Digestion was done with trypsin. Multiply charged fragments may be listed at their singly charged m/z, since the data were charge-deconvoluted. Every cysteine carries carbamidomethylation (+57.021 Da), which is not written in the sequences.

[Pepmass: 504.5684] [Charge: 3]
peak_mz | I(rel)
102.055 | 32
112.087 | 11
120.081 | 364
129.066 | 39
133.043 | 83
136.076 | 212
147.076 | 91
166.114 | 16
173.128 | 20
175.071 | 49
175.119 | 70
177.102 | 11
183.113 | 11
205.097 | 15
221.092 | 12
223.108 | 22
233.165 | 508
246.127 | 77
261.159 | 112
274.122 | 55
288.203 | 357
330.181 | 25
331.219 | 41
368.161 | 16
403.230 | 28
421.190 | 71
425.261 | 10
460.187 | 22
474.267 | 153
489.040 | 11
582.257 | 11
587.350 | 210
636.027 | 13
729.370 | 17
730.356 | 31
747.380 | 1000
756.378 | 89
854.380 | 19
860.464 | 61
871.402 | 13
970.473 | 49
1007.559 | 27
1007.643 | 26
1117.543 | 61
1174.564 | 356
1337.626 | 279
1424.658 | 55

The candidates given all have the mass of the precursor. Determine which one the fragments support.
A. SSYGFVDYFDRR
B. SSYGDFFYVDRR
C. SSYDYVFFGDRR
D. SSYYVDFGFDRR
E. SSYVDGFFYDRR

A. b and y ions matched: 11 for A, 8 for B, 7 for C, 7 for D and 8 for E.

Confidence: almost certain
Assigned peaks:
175.119  y1+
331.219  y2+
166.114  y2++
756.378  y5+
871.402  y6+
970.473  y7+
1117.543  y8+
1174.564  y9+
1337.626  y10+
1424.658  y11+
175.071  b2+
854.380  y6-NH3+
147.076  a2+
368.161  YGF internal
112.087  Imm-R-NH3
120.081  Imm-F
136.076  Imm-Y